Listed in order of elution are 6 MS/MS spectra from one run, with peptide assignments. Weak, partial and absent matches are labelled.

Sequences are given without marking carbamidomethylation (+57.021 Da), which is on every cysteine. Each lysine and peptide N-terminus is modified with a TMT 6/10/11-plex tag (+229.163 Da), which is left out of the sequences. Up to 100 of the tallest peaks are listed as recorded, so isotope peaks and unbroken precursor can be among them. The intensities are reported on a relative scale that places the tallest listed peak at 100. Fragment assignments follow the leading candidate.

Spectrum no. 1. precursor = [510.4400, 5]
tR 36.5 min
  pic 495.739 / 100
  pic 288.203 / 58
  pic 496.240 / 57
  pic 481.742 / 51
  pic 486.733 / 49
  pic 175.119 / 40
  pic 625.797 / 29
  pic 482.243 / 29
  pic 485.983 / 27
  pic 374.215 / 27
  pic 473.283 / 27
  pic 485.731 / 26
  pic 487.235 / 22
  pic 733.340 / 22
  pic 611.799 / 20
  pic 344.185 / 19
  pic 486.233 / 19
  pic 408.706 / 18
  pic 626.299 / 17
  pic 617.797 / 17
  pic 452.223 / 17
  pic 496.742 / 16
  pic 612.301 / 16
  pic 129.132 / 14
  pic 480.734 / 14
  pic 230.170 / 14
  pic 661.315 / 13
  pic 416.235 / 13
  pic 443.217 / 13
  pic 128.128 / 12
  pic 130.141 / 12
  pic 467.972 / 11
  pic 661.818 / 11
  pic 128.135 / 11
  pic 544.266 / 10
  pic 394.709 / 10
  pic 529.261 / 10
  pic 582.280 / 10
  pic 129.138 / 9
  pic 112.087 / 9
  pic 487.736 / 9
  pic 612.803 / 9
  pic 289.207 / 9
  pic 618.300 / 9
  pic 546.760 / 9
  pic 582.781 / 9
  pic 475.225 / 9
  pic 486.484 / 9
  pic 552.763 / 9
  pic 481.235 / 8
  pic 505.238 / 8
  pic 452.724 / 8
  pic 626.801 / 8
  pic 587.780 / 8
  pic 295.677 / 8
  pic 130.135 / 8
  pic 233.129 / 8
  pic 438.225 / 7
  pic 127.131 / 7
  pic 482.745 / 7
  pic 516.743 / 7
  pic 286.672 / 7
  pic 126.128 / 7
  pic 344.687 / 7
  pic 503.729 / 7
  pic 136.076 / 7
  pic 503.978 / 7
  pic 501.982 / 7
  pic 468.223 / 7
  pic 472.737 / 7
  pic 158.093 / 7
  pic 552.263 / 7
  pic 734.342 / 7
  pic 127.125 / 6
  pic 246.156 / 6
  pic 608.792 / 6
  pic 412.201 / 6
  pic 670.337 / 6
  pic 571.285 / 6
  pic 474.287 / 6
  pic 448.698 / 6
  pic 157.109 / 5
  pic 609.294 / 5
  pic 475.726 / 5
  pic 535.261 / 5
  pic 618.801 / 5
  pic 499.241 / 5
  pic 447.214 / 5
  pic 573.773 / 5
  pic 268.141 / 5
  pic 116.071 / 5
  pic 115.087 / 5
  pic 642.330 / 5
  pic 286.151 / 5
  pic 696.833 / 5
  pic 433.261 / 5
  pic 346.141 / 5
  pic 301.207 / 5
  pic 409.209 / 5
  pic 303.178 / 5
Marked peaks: 175.119 [y1 +R], 303.178 [y2 +Q], 374.215 [y3 +A], 473.283 [y4 +V], 448.698 [y8^2], 301.207 [b1 +A], 416.235 [b2 +D], 286.672 [b3^2 +R], 344.185 [b4^2 +D], 408.706 [b5^2 +E], 452.223 [b6^2 +S], 495.739 [b7^2 +S], 544.266 [b8^2 +P], 625.797 [b9^2 +Y], 661.315 [b10^2 +A], 696.833 [b11^2 +A], 157.109 [y1-18], 158.093 [y1-17], 286.151 [y2-17], 670.337 [b4-17], 443.217 [b6-18^2], 486.733 [b7-18^2], 535.261 [b8-18^2], 112.087 [imm(R-17)], 136.076 [imm(Y)], 230.170 [cleaved tag], 126.128 [reporter ion], 127.125 [reporter ion], 127.131 [reporter ion], 128.128 [reporter ion], 128.135 [reporter ion], 129.132 [reporter ion], 129.138 [reporter ion], 130.135 [reporter ion], 130.141 [reporter ion], 344.687 [b4^2+i], 409.209 [b5^2+i], 452.724 [b6^2+i], 474.287 [y4+i], 487.235 [b7-18^2+i], 487.736 [b7-18^2+2i], 496.240 [b7^2+i], 496.742 [b7^2+2i], 626.299 [b9^2+i], 626.801 [b9^2+2i], 661.818 [b10^2+i]
Putative peptide: ADRDESSPYAAM[Oxidation]LAAQDVAQR with a potassium ion in place of a proton (+37.956 Da); the site is not settled
P(correct): 90%
Other possibilities: none

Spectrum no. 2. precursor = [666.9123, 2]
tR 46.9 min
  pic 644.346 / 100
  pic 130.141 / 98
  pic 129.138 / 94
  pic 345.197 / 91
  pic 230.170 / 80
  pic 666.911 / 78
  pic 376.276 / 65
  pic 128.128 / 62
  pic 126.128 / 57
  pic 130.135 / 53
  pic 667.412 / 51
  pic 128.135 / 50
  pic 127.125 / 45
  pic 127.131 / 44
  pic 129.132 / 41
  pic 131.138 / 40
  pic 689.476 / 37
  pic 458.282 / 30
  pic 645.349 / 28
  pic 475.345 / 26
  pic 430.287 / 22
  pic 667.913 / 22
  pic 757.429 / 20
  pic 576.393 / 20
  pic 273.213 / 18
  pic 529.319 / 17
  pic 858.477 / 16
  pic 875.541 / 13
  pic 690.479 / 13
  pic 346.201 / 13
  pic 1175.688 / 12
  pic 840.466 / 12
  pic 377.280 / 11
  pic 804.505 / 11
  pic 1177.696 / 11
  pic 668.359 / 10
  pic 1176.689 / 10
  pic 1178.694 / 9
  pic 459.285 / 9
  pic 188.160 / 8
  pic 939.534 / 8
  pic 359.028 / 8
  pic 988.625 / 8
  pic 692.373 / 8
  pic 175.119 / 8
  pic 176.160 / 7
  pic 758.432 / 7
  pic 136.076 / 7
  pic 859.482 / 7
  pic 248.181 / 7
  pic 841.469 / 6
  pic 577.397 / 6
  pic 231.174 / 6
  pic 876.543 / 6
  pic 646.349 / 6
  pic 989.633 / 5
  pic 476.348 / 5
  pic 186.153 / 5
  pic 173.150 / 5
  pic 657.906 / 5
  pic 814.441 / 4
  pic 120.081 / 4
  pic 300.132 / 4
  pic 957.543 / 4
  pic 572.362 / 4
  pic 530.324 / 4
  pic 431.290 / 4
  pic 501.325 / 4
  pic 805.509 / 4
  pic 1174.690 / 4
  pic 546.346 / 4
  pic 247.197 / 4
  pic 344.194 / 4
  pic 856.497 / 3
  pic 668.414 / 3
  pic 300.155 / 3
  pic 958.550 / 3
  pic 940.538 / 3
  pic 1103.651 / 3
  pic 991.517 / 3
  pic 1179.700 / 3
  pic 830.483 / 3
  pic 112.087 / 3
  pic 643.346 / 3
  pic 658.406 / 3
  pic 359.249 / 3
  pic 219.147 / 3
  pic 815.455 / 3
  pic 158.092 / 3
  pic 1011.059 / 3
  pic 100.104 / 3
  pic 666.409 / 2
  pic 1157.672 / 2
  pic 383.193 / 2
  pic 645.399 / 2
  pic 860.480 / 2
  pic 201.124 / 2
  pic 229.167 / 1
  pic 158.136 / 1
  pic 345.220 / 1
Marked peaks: 376.276 [y1 +K], 475.345 [y2 +V], 576.393 [y3 +T], 689.476 [y4 +L], 804.505 [y5 +D], 875.541 [y6 +A], 988.625 [y7 +I], 345.197 [b1 +D], 458.282 [b2 +I], 529.319 [b3 +A], 644.346 [b4 +D], 757.429 [b5 +L], 858.477 [b6 +T], 957.543 [b7 +V], 359.249 [y1-17], 840.466 [b6-18], 939.534 [b7-18], 430.287 [a2], 501.325 [a3], 830.483 [a6], 657.906 [parent-18^2], 666.911 [parent^2], 201.124 [internal-TV], 300.155 [internal-IAD], 230.170 [cleaved tag], 126.128 [reporter ion], 127.125 [reporter ion], 127.131 [reporter ion], 128.128 [reporter ion], 128.135 [reporter ion], 129.132 [reporter ion], 129.138 [reporter ion], 130.135 [reporter ion], 130.141 [reporter ion], 131.138 [reporter ion], 231.174 [cleaved tag+i], 346.201 [b1+i], 377.280 [y1+i], 431.290 [a2+i], 459.285 [b2+i], 476.348 [y2+i], 530.324 [b3+i], 577.397 [y3+i], 645.349 [b4+i], 646.349 [b4+2i], 658.406 [parent-18^2+i], 667.412 [parent^2+i], 667.913 [parent^2+2i], 668.414 [parent^2+3i], 690.479 [y4+i], 758.432 [b5+i], 805.509 [y5+i], 841.469 [b6-18+i], 859.482 [b6+i], 860.480 [b6+2i], 876.543 [y6+i], 940.538 [b7-18+i], 958.550 [b7+i], 989.633 [y7+i]
Putative peptide: DIADLTVK
P(correct): 99%
Other possibilities: none

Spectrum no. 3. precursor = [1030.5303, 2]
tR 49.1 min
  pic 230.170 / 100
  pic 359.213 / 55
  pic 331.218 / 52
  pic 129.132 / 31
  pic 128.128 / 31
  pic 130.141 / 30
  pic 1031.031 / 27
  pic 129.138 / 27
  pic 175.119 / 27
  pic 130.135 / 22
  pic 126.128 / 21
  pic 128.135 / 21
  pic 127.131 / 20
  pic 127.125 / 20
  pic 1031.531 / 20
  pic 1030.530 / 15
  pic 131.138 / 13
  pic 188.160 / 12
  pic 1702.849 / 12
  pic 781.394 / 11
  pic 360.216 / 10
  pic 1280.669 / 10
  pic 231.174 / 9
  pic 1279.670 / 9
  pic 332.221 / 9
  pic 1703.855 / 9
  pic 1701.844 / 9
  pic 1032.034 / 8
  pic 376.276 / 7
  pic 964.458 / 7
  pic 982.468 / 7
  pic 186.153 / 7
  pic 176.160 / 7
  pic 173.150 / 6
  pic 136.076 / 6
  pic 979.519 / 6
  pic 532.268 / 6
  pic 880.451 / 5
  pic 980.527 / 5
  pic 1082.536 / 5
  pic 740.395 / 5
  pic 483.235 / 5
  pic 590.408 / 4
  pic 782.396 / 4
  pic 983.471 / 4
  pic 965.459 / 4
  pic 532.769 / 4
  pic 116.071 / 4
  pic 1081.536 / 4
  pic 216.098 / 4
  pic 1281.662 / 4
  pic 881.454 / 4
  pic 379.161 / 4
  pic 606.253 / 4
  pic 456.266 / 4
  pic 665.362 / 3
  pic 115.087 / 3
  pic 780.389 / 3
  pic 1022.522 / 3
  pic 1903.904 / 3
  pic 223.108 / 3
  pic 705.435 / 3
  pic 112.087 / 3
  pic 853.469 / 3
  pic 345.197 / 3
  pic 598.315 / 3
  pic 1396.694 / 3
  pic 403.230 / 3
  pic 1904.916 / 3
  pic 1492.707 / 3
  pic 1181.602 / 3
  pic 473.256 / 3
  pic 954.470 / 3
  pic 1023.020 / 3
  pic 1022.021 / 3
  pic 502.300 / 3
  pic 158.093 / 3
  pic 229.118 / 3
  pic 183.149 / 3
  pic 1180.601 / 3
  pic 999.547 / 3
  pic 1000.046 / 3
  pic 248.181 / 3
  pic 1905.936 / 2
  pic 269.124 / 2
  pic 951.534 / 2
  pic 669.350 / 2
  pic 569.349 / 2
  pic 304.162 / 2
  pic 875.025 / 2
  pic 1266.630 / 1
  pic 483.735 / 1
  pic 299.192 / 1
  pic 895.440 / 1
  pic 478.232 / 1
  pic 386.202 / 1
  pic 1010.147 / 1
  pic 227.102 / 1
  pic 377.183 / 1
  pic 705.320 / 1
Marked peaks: 175.119 [y1 +R], 304.162 [y2 +E], 403.230 [y3 +V], 502.300 [y4 +V], 665.362 [y5 +Y], 880.451 [y7 +TN], 979.519 [y8 +V], 1279.670 [y12], 1701.844 [y16], 359.213 [b1 +E], 456.266 [b2 +P], 569.349 [b3 +L], 781.394 [b5 +D[Dehydrated]D], 895.440 [b7 +GG], 982.468 [b8 +S], 1081.536 [b9 +V], 1180.601 [b10 +V], 158.093 [y1-17], 386.202 [y3-17], 964.458 [b8-18], 331.218 [a1], 954.470 [a8], 1022.021 [parent-17^2], 1030.530 [parent^2], 216.098 [internal-TN], 229.118 [internal-VE], 377.183 [internal-NYV], 379.161 [internal-TNY], 478.232 [internal-VTNY], 112.087 [imm(R-17)], 136.076 [imm(Y)], 230.170 [cleaved tag], 126.128 [reporter ion], 127.125 [reporter ion], 127.131 [reporter ion], 128.128 [reporter ion], 128.135 [reporter ion], 129.132 [reporter ion], 129.138 [reporter ion], 130.135 [reporter ion], 130.141 [reporter ion], 131.138 [reporter ion], 231.174 [cleaved tag+i], 332.221 [a1+i], 360.216 [b1+i], 782.396 [b5+i], 881.454 [y7+i], 965.459 [b8-18+i], 980.527 [y8+i], 983.471 [b8+i], 1022.522 [parent-17^2+i], 1023.020 [parent-17^2+2i], 1031.031 [parent^2+i], 1031.531 [parent^2+2i], 1032.034 [parent^2+3i], 1082.536 [b9+i], 1181.602 [b10+i], 1280.669 [y12+i], 1281.662 [y12+2i], 1702.849 [y16+i], 1703.855 [y16+2i]
Putative peptide: EPLD[Dehydrated]DGGSVVTNYVVER
P(correct): 45%
Other possibilities: EPLDD[Dehydrated]GGSVVTNYVVER (45%)
These differ only in where the modification sits.

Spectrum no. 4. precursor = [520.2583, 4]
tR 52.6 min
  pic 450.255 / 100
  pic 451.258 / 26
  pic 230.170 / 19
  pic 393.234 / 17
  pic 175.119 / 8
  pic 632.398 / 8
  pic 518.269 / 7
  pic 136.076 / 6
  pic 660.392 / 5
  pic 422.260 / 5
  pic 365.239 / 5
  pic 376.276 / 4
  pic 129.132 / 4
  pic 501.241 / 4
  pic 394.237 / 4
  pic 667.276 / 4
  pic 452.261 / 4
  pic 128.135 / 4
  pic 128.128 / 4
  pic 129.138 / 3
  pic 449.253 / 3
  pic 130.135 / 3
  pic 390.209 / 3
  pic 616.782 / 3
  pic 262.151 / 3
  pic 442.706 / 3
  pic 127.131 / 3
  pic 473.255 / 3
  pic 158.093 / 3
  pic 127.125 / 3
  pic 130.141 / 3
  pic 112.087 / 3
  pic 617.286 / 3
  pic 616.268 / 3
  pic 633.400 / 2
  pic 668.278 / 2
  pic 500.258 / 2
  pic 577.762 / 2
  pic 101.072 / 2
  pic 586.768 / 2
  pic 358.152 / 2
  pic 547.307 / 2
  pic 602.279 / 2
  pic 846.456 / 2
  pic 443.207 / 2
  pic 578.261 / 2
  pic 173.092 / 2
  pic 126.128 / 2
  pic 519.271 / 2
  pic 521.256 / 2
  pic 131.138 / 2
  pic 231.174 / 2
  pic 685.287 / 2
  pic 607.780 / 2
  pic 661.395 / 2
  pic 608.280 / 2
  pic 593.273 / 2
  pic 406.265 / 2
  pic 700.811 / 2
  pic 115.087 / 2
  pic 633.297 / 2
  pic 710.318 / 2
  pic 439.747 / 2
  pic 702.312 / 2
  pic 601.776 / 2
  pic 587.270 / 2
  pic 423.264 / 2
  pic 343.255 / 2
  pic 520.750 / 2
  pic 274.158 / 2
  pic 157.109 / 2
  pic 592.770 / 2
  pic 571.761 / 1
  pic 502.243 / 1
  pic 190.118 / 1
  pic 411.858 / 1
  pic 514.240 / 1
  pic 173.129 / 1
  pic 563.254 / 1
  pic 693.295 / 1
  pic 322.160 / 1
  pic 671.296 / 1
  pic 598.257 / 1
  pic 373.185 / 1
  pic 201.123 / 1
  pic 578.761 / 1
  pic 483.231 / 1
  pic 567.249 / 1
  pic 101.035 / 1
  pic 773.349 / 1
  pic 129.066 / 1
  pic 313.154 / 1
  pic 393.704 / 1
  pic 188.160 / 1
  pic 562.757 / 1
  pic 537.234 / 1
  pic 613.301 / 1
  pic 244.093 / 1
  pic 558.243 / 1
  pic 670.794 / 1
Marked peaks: 175.119 [y1 +R], 262.151 [y2 +S], 390.209 [y3 +Q], 518.269 [y4 +Q], 567.249 [y9^2], 616.782 [y10^2 +V], 393.234 [b1 +Y], 450.255 [b2 +G], 547.307 [b3 +P], 660.392 [b4 +I], 846.456 [b6 +AD], 157.109 [y1-18], 158.093 [y1-17], 373.185 [y3-17], 500.258 [y4-18], 501.241 [y4-17], 558.243 [y9-18^2], 607.780 [y10-18^2], 700.811 [y12-18^2], 365.239 [a1], 422.260 [a2], 632.398 [a4], 173.129 [internal-SI-28], 201.123 [internal-SI], 101.072 [imm(Q)], 112.087 [imm(R-17)], 136.076 [imm(Y)], 230.170 [cleaved tag], 126.128 [reporter ion], 127.125 [reporter ion], 127.131 [reporter ion], 128.128 [reporter ion], 128.135 [reporter ion], 129.132 [reporter ion], 129.138 [reporter ion], 130.135 [reporter ion], 130.141 [reporter ion], 131.138 [reporter ion], 231.174 [cleaved tag+i], 394.237 [b1+i], 423.264 [a2+i], 451.258 [b2+i], 452.261 [b2+2i], 502.243 [y4-17+i], 519.271 [y4+i], 608.280 [y10-18^2+i], 617.286 [y10^2+i], 633.400 [a4+i], 661.395 [b4+i]
Putative peptide: YGPIADVSIVYDQQSR plus a calcium ion in place of two protons (+37.947 Da), site not determined
P(correct): 90%
Other possibilities: none

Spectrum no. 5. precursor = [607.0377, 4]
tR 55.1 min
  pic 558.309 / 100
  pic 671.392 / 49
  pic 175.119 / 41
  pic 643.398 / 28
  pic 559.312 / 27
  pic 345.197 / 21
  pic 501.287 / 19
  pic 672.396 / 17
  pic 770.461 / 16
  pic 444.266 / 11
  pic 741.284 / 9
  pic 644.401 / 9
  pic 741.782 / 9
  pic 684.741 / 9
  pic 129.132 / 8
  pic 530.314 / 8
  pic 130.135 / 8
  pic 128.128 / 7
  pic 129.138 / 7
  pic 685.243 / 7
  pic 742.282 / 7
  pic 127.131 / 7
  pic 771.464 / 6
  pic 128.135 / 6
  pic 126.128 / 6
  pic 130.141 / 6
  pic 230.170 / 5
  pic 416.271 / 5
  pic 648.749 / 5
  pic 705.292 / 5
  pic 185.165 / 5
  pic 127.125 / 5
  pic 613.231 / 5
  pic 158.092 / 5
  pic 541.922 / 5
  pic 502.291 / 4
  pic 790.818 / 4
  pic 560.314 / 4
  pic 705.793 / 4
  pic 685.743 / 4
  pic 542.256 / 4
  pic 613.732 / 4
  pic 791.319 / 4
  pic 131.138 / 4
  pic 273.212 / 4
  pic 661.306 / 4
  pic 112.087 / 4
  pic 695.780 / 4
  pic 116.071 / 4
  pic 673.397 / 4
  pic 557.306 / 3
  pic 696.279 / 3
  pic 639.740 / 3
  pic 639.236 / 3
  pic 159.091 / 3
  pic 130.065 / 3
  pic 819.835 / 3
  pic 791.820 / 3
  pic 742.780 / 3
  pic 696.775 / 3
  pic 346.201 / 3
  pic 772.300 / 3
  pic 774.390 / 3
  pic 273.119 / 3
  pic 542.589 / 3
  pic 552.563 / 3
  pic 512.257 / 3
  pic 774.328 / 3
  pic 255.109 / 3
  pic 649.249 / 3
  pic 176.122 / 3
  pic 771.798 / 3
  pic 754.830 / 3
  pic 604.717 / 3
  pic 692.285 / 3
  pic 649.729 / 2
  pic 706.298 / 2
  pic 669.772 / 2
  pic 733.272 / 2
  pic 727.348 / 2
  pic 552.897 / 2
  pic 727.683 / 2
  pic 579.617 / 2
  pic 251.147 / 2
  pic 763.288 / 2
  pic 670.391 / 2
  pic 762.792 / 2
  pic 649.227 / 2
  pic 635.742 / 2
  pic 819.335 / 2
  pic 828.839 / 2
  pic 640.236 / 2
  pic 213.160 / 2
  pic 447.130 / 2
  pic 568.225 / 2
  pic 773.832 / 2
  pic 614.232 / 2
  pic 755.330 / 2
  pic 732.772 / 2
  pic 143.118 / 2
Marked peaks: none made
Putative peptide: no reliable match

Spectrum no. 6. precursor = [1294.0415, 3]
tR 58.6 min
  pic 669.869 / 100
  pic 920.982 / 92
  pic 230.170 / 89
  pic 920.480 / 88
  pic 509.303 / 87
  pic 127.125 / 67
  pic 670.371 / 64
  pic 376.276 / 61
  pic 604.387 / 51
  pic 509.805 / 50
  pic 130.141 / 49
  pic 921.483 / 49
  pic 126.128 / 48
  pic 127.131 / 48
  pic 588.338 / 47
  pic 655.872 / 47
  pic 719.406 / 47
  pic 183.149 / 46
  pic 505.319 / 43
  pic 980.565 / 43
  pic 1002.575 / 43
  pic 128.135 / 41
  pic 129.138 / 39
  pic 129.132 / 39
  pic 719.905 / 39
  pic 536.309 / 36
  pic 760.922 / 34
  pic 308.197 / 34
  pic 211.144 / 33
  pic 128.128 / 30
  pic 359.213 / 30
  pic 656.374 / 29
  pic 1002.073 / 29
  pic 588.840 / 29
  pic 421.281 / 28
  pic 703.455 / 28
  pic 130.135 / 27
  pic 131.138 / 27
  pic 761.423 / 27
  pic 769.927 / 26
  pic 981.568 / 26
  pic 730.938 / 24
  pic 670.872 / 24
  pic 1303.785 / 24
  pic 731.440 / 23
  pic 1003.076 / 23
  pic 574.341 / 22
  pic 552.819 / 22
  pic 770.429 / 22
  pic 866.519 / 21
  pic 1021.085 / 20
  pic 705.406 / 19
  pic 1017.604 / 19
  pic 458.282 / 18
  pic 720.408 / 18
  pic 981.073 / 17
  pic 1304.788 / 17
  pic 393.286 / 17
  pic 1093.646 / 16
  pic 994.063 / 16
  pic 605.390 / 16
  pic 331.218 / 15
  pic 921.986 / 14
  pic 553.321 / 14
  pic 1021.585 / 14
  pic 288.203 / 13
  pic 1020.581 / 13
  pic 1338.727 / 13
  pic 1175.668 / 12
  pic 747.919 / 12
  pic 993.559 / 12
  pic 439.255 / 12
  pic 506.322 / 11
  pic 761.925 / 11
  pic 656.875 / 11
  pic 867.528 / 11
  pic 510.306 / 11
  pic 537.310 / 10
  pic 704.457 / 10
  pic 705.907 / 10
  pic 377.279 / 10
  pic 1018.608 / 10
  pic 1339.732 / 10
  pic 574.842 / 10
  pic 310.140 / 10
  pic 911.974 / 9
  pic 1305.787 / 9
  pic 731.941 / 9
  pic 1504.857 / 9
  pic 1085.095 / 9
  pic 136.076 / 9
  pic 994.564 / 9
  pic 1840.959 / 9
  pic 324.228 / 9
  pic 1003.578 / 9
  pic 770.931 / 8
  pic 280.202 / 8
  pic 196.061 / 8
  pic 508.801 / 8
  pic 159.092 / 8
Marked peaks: 376.276 [y1 +K], 505.319 [y2 +E], 604.387 [y3 +V], 703.455 [y4 +V], 866.519 [y5 +Y], 980.565 [y6 +N], 1093.646 [y7 +I], 1303.785 [y9 +PI], 1504.857 [y12 +GGS], 1020.581 [y17^2], 359.213 [b1 +E], 458.282 [b2 +V], 1017.604 [b5 +SKD], 509.303 [b5^2], 552.819 [b6^2 +S], 1175.668 [b7 +A], 588.338 [b7^2], 1338.727 [b8 +Y], 669.869 [b8^2], 719.406 [b9^2 +V], 769.927 [b10^2 +T], 920.480 [b12^2 +WD], 760.922 [b10-18^2], 331.218 [a1], 183.149 [internal-PI-28], 211.144 [internal-PI], 308.197 [internal-PPI], 310.140 [internal-DPP], 324.228 [internal-PII], 421.281 [internal-PPII], 439.255 [internal-PIID], 536.309 [internal-PPIID], 136.076 [imm(Y)], 159.092 [imm(W)], 230.170 [cleaved tag], 126.128 [reporter ion], 127.125 [reporter ion], 127.131 [reporter ion], 128.128 [reporter ion], 128.135 [reporter ion], 129.132 [reporter ion], 129.138 [reporter ion], 130.135 [reporter ion], 130.141 [reporter ion], 131.138 [reporter ion], 377.279 [y1+i], 506.322 [y2+i], 509.805 [b5^2+i], 510.306 [b5^2+2i], 537.310 [internal-PPIID+i], 553.321 [b6^2+i], 588.840 [b7^2+i], 605.390 [y3+i], 670.371 [b8^2+i], 670.872 [b8^2+2i], 704.457 [y4+i], 719.905 [b9^2+i], 720.408 [b9^2+2i], 761.423 [b10-18^2+i], 761.925 [b10-18^2+2i], 770.429 [b10^2+i], 770.931 [b10^2+2i], 867.528 [y5+i], 920.982 [b12^2+i], 921.483 [b12^2+2i], 921.986 [b12^2+3i], 981.568 [y6+i], 1018.608 [b5+i], 1021.085 [y17^2+i], 1021.585 [y17^2+2i], 1304.788 [y9+i], 1305.787 [y9+2i], 1339.732 [b8+i]
Putative peptide: EVSKDSAYVTWDPPIIDGGSPIINYVVEK isolated at M+1
P(correct): 99%
Other possibilities: none

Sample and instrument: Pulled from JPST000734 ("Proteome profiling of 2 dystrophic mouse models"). Taxonomy: Mus musculus. Experimental condition: strain: C57BL/6 background; material: tibialis anterior muscle; health: mixed: healthy and Duchenne muscular dystrophy models; multiplexed genotypes: wild type, mdx, mdx52 (3 mice each); fraction: IEF fraction 22. Proteins were proteolysed with trypsin. Precursors were fragmented using HCD; instrument: Q Exactive.